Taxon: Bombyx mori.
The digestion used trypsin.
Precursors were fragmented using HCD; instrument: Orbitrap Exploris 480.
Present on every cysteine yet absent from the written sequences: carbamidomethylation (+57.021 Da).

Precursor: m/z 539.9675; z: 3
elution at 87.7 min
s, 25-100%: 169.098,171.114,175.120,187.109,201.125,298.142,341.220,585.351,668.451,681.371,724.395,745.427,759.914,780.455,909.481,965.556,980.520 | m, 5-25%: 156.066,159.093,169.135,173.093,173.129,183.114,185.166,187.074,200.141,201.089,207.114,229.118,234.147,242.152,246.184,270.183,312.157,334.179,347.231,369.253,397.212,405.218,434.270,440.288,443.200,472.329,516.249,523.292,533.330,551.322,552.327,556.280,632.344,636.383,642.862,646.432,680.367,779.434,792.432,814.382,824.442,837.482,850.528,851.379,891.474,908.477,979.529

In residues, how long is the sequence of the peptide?
It has 14 residues.

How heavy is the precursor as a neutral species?
Neutral mass = 3 × (m/z − 1.00728) = 1616.881 Da.

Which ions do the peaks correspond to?
b2+ = 171.114 | y1+ = 175.120 | int DPV = 312.157 | b3+ = 334.179 | y4+ = 472.329 | y10++ = 585.351 | y11++ = 642.862 | y6+ = 668.451 | y12++ = 724.395 | y13++ = 759.914

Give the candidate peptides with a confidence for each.
VAYDVMRDPVIIAR
How sure: 99%
Other possibilities: -

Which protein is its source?
SMP-LTD domain-containing protein (A0A8R2M1X2), residues 807 to 820.

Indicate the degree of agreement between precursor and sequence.
The deviation from the calculated m/z of 539.9642 is +6.1 ppm.

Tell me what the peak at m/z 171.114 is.
The peak at m/z 171.114 is b2+: the first 2 residues (VA), charge 1+.

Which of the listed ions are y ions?
y1, y4, y6, y10, y11, y12 and y13.